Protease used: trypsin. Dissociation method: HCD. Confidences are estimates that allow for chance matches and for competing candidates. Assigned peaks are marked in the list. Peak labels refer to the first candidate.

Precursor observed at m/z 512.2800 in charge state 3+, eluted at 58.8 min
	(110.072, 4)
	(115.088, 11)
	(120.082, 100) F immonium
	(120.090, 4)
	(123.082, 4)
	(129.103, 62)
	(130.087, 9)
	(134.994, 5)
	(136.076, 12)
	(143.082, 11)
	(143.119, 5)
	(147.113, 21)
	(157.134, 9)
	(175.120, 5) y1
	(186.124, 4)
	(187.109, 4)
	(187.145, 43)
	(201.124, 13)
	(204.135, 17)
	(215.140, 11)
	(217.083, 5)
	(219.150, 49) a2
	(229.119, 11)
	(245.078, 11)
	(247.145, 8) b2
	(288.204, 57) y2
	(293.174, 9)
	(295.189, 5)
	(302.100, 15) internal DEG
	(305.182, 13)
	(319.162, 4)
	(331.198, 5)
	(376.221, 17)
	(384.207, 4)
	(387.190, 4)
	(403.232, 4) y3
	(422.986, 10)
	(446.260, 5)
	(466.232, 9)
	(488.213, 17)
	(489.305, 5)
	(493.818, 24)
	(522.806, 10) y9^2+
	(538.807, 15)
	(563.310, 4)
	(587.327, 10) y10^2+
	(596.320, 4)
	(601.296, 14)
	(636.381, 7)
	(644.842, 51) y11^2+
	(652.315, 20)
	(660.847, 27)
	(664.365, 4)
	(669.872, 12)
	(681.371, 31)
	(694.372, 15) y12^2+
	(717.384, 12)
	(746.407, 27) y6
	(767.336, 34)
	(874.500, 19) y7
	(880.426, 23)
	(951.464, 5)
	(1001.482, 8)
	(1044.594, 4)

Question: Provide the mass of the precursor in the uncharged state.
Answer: The expression (m/z − 1.00728) × 3 evaluates to 1533.818 Da.

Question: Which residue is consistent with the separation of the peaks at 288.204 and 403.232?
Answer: Measured gap 115.028 versus residue mass 115.027: a match to aspartate (D).

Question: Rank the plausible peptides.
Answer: FVDEGIKTLEDLR
Confidence: high
Could also be: none

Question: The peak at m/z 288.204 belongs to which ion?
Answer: That's y2 at m/z 288.204, in other words the last 2 residues (LR), charge 1+.

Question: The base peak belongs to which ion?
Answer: You are looking at F immonium at m/z 120.082, which corresponds to the immonium ion of phenylalanine.

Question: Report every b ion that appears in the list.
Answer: b2.

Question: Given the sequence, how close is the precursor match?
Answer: theoretical_mz=512.2752; error=+9.3 ppm.